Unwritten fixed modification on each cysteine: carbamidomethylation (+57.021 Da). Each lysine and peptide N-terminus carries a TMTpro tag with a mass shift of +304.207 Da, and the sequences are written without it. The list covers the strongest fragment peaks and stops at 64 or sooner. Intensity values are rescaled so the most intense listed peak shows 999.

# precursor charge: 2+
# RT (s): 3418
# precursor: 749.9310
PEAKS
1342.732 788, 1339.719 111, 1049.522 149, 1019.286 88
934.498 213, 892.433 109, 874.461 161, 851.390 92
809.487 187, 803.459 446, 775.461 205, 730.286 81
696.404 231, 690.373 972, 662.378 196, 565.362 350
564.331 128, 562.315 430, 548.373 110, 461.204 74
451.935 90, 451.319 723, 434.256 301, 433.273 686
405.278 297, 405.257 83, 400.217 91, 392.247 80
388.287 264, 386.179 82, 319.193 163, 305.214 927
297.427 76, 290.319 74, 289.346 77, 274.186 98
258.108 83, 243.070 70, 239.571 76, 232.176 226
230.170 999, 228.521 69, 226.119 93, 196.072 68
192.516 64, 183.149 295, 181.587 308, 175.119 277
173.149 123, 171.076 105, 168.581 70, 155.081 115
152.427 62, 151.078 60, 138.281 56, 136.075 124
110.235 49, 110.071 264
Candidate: QEQLMNK - 99%
Molecular formula: C52[13C]14H113N13[15N]4O19S
Theoretical neutral mass: 1497.8470 Da
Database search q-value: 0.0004
Organism: Mus musculus
Observed mass: 1497.847 Da
Marked peaks: 305.214 = cleaved tag, 405.278 = a1, 433.273 = b1, 451.319 = y1, 562.315 = b2, 565.362 = y2, 662.378 = a3, 690.373 = b3, 696.404 = y3, 775.461 = a4, 803.459 = b4, 809.487 = y4, 934.498 = b5

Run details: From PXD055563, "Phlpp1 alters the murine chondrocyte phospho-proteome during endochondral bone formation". Species sampled: Mus musculus. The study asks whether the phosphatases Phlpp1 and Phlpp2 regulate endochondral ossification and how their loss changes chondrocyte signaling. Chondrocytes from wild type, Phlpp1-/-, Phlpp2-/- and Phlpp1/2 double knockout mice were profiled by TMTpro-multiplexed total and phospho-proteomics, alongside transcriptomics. Peptides were generated by digestion with trypsin. Acquired on Orbitrap Fusion Lumos.